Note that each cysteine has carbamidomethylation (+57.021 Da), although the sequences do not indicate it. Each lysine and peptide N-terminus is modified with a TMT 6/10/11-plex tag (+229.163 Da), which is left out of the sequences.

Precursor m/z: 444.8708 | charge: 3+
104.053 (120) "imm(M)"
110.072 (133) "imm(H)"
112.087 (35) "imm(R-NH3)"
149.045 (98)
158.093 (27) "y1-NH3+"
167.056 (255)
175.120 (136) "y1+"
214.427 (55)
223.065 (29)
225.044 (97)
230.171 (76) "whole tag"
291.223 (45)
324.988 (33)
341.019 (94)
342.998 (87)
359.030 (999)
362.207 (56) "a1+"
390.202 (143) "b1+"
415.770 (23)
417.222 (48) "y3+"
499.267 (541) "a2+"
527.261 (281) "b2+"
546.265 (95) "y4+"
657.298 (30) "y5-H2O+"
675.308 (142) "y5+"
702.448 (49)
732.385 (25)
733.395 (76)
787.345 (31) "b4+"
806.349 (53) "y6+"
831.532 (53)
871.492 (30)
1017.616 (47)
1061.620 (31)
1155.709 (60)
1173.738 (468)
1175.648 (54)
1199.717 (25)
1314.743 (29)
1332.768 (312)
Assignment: CHMEENQR [0.99]
Theoretical neutral mass: 1331.5913 Da
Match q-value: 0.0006
Source protein: Regulator of microtubule dynamics protein 3 (RMDN3, Q96TC7)

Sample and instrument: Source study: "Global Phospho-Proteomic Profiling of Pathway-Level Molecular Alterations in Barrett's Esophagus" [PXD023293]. Species sampled: Homo sapiens. Recorded for this sample: material: esophageal biopsy; multiplexed: Barrett's esophagus, paired adjacent normal and non-Barrett's control biopsies. Digest: trypsin. The instrument used was Q Exactive HF-X. Processing: isotope clusters collapsed and converted to charge 1; other peaks left as measured.